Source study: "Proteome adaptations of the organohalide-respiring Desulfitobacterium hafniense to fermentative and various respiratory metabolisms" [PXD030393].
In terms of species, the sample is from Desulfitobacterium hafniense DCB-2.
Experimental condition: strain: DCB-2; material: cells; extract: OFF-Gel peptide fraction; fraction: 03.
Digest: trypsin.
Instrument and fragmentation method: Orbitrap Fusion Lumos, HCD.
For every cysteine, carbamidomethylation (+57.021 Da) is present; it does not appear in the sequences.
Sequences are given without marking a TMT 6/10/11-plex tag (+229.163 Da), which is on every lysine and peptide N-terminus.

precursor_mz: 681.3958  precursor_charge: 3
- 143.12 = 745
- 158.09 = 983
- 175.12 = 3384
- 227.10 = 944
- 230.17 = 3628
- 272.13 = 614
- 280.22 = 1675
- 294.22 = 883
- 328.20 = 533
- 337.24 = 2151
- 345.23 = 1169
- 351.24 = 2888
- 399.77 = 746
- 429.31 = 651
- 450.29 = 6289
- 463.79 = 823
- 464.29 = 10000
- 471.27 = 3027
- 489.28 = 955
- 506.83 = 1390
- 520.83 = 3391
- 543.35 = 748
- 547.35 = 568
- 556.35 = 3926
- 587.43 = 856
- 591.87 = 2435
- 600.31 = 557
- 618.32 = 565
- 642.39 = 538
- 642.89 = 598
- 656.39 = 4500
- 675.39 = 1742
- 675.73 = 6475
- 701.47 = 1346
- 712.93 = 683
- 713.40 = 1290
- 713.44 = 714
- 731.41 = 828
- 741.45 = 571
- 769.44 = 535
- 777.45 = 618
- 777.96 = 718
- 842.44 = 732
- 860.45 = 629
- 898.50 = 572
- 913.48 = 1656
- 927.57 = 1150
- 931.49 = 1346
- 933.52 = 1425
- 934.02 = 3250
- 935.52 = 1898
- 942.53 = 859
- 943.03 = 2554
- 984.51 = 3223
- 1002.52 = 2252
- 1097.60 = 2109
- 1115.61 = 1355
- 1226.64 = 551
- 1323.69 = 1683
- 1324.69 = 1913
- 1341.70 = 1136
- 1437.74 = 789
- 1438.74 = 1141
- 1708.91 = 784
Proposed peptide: unassigned
Measured neutral mass: 2041.166 Da